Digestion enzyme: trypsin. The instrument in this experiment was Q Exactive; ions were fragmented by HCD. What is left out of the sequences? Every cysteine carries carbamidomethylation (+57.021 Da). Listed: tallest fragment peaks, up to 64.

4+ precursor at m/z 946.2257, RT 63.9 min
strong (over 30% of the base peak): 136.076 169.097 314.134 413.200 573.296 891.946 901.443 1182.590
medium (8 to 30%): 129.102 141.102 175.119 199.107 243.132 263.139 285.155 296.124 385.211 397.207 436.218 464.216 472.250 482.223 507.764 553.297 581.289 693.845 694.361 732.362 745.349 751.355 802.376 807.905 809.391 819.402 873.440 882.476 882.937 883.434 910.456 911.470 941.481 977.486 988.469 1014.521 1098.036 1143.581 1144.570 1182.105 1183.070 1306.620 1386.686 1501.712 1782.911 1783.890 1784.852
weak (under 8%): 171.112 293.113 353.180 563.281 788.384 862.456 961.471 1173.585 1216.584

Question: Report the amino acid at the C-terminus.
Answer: Arginine, R.

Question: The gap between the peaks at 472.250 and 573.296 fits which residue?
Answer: The gap comes to 101.046. The residue that fits is threonine (T), residue mass 101.048.

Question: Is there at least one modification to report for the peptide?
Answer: Yes, the following: oxidation on M5 and deamidation on N23.

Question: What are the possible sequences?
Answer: GVQAM(+15.99)LDAVIEYLPAPTDVPAIN(+0.98)GILDDGKDTPAER [0.98]

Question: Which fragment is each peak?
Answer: a2 at 129.102; imm(Y) at 136.076; internal PA-CO at 141.102; internal PA at 169.097; internal AV at 171.112; y1 at 175.119; internal PT at 199.107; internal IE at 243.132; b3 at 285.155; internal EY at 293.113; internal PTD-H2O at 296.124; internal PTD at 314.134; internal PAIN(+0.98) at 397.207; internal PTDV at 413.200; y4 at 472.250; internal PAPTD at 482.223; y5 at 573.296; internal PAPTDV at 581.289; y13 2+ at 693.845; y21 3+ at 732.362; y14 2+ at 751.355; y23 3+ at 788.384; b8 at 802.376; y15 2+ at 807.905; y8 at 873.440; y17-H2O 2+ at 882.937; b9-H2O at 883.434; y17 2+ at 891.946; b9 at 901.443; y18 2+ at 941.481; y9 at 988.469; b10 at 1014.521; y21 2+ at 1098.036; b11 at 1143.581; y23-NH3 2+ at 1173.585; y23 2+ at 1182.105; y11 at 1216.584; b12 at 1306.620; y13 at 1386.686; y14 at 1501.712; y17 at 1782.911

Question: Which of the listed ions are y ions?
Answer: y1, y4, y5, y8, y9, y11, y13, y14, y15, y17, y18, y21 and y23.

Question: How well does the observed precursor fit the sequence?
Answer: The expected m/z is 946.2265, making the error -0.8 ppm.

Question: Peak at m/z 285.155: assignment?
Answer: The ion b3 gives the peak at m/z 285.155; it corresponds to the first 3 residues (GVQ), charge 1+.